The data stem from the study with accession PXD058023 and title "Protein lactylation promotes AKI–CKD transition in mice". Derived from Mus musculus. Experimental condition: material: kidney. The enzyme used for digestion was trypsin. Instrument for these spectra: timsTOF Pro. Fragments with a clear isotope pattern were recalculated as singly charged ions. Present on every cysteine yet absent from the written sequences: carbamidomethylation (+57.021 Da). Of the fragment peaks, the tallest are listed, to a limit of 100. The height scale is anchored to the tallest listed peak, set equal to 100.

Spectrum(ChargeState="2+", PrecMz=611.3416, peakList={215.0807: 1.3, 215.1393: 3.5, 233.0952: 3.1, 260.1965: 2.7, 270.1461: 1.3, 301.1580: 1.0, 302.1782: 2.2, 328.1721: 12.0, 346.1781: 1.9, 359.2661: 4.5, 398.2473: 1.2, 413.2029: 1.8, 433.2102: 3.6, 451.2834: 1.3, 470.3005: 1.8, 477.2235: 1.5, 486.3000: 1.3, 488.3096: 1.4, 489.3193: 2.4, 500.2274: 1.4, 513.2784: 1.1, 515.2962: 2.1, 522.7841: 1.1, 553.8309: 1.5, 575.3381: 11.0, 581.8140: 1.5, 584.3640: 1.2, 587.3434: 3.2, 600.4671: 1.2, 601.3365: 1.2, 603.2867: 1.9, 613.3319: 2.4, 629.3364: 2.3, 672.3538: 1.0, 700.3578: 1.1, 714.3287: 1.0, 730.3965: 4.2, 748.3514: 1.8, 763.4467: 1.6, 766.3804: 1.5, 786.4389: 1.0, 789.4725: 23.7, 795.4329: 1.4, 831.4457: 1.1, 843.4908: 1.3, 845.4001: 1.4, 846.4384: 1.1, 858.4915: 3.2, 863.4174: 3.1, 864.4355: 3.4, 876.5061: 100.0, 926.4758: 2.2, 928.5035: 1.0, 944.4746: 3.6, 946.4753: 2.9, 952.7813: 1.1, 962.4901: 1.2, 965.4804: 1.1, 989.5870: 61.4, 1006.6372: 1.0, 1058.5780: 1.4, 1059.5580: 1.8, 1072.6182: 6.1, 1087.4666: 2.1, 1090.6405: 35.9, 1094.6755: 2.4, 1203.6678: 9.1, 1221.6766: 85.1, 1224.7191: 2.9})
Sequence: MTISK[hydroxyisobutyryl]SEVLK
ID confidence: 0.90
Alternative assignments: none found
Explained intensity: 82%
Bonds covered: 8 of 9
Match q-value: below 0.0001
From protein: Integrin alpha-1 (Itga1, Q3V3R4)
Protein's organism: Mus musculus
Precursor neutral mass: 1220.669 Da
Stretches of unproven order: L9-K10
Fragment ions: b2-H2O 215.0807, internal TI 215.1393, b2 233.0952, y2 260.1965, b3-H2O 328.1721, b3 346.1781, y3 359.2661, b4 433.2102, y4-H2O 470.3005, y8-H2O(2+) 486.3000, y4 488.3096, y5 575.3381, b5-H2O 629.3364, y6 789.4725, b7-H2O 845.4001, y7-H2O 858.4915, b7 863.4174, y7 876.5061, b8-H2O 944.4746, b8 962.4901, y8 989.5870, y9-H2O 1072.6182, y9 1090.6405, p 1221.6766